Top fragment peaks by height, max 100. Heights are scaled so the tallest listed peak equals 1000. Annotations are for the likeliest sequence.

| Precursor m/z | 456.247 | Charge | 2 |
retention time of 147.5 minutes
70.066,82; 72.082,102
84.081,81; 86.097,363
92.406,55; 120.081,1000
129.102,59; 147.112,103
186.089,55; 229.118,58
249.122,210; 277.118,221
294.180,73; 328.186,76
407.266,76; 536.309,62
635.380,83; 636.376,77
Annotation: y1 147.112; y2 294.180; y3 407.266; y4 536.309; y5 635.380; b2 277.118; y1-H2O 129.102; a2 249.122; int(EV) 229.118; Imm-V 72.082; Imm-K-NH3 84.081; Imm-L/I 86.097; Imm-F 120.081
Possible identities:
1) FEVELFK (confidence 0.99)
Molecular formula: C45H66N8O12
Monoisotopic mass: 910.4800 Da
Explained intensity: 88%
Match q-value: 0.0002
Order taken from the database: F1-E2

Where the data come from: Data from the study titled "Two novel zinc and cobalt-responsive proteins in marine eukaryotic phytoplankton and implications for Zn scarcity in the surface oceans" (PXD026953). The sample: organism: Thalassiosira pseudonana; strain: CCMP1335; material: whole cells; treatment: zinc added (no cobalt); time: log phase; medium: EDTA-buffered trace metal seawater medium. Digestion enzyme: trypsin. The mass spectrometer used for acquisition was Q Exactive.